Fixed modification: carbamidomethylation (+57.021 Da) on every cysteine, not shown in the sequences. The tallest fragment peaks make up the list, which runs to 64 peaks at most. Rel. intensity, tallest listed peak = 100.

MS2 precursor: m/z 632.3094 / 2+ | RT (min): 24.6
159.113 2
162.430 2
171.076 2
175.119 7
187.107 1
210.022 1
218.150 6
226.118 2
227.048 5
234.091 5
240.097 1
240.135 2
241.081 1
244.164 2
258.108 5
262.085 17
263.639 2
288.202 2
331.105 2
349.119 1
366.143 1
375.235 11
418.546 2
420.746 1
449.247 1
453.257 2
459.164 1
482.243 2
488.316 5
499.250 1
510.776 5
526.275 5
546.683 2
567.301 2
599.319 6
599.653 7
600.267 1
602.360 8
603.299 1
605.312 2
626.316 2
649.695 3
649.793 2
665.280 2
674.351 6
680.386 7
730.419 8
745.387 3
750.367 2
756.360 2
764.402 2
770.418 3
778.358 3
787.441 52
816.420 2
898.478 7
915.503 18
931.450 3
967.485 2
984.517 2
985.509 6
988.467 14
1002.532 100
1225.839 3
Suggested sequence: TCSQGQNLSLR
Est. probability: 99%
PTMs: only the fixed ones
Chemical formula: C49H86N18O19S
Monoisotopic mass: 1262.6037 Da
Cleavages seen: 9 of 10
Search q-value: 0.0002
Observed mass: 1262.604 Da
Order taken from the database: T1-C2
Marked peaks: 175.12 y1, 288.20 y2, 375.24 y3, 488.32 y4, 602.36 y5, 730.42 y6, 787.44 y7, 915.50 y8, 1002.53 y9, 262.09 b2, 349.12 b3, 770.42 y7-NH3, 898.48 y8-NH3, 449.25 y8-H2O^2, 984.52 y9-H2O, 985.51 y9-NH3, 331.11 b3-H2O, 459.16 b4-H2O, 234.09 a2

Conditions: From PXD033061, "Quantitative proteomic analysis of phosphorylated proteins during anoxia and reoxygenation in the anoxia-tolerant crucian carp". Source organism: Carassius carassius. Sample details: material: brain; extract: phosphopeptides (TiO2 enrichment). Proteins were digested with trypsin. Instrument for these spectra: Q Exactive.